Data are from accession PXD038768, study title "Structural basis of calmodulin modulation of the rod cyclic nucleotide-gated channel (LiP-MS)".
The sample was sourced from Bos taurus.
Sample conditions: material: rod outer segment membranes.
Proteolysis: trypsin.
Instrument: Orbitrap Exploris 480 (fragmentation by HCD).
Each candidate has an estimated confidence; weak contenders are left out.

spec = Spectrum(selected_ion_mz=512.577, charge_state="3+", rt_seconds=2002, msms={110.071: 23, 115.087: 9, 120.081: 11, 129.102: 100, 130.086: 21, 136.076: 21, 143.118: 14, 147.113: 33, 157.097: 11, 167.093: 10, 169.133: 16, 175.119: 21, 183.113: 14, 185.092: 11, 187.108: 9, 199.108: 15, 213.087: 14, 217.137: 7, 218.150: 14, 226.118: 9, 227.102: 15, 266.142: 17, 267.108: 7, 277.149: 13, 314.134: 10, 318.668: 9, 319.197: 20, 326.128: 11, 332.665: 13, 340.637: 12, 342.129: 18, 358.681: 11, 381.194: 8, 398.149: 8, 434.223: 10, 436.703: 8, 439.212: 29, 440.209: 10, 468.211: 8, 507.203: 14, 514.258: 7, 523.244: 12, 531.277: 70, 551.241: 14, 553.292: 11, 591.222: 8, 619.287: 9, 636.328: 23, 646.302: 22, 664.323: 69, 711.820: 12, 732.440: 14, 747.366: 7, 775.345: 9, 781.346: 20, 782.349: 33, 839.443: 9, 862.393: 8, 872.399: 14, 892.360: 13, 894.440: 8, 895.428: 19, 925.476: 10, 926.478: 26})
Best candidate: LMH[Carbamidomethyl]PQPEDPDTAK
Est. probability: 50%
Alternative assignments: [Carbamidomethyl]-LMHPQPEDPDTAK, 20%
Matched peaks, taking the likeliest candidate:
* 110.07 = Imm-H
* 129.10 = y1-H2O
* 130.09 = y1-NH3
* 147.11 = y1
* 217.14 = a2
* 218.15 = y2
* 266.14 = y5++
* 314.13 = PDT internal
* 319.20 = y3
* 332.67 = b5++
* 342.13 = PED internal
* 381.19 = b6++
* 434.22 = y4
* 436.70 = y8++
* 439.21 = b3
* 531.28 = y5
* 551.24 = MH[Carbamidomethyl]PQ internal
* 636.33 = a5
* 646.30 = y6
* 664.32 = b5
* 711.82 = y12++
* 775.35 = y7
* 872.40 = y8